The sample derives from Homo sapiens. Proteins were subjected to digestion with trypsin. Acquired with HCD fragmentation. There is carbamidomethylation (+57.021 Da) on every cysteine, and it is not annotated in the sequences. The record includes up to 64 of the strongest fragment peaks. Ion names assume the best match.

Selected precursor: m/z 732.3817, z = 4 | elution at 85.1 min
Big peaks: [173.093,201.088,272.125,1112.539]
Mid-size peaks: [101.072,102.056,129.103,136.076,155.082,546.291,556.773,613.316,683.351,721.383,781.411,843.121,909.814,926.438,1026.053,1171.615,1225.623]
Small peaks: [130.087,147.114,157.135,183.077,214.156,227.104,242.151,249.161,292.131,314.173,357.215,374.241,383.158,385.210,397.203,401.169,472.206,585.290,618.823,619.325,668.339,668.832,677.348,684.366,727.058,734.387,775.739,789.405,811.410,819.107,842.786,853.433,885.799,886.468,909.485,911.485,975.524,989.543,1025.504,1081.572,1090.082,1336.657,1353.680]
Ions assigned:
| m/z | ion |
|---|---|
| 147.11 | y1 |
| 374.24 | y3 |
| 546.29 | y5 |
| 683.35 | y6 |
| 811.41 | y7 |
| 926.44 | y8 |
| 1025.50 | y9 |
| 1112.54 | y10 |
| 556.77 | y10++ |
| 1225.62 | y11 |
| 613.32 | y11++ |
| 1353.68 | y12 |
| 677.35 | y12++ |
| 911.49 | y16++ |
| 975.52 | y17++ |
| 1026.05 | y18++ |
| 684.37 | y18+++ |
| 1090.08 | y19++ |
| 727.06 | y19+++ |
| 1171.62 | y20++ |
| 781.41 | y20+++ |
| 819.11 | y21+++ |
| 842.79 | y22+++ |
| 885.80 | y23+++ |
| 909.49 | y24+++ |
| 201.09 | b2 |
| 272.13 | b3 |
| 401.17 | b4 |
| 472.21 | b5 |
| 585.29 | b6 |
| 129.10 | y1-H2O |
| 130.09 | y1-NH3 |
| 357.22 | y3-NH3 |
| 397.20 | y7-H2O++ |
| 1336.66 | y12-NH3 |
| 668.34 | y12-H2O++ |
| 668.83 | y12-NH3++ |
| 789.41 | y14-NH3++ |
| 853.43 | y15-NH3++ |
| 1081.57 | y19-NH3++ |
| 183.08 | b2-H2O |
| 383.16 | b4-H2O |
| 173.09 | a2 |
| 214.16 | int(QL-CO) |
| 242.15 | int(QL) |
| 292.13 | int(YQ) |
| 314.17 | int(EAL) |
| 385.21 | int(AEAL) |
| 101.07 | immonium Q |
| 102.06 | immonium E |
| 136.08 | immonium Y |
| 843.12 | y22+++ iso1 |
| 909.81 | y24+++ iso1 |
Putative IDs:
1. AEAEALYQTKVQQLQISVDQHGDNLK | very strong, 99%
PTMs: none | Calculated mass: 2925.4832 Da | Precursor error: +4.9 ppm | Bonds covered: 19 of 25 | Protein: Keratin, type II cytoskeletal 4 (KRT4, P19013) | Residues: 324-349 | Protein's organism: Homo sapiens | Order taken from the database: A1-E2, V11-L14, G22-D23, N24-L25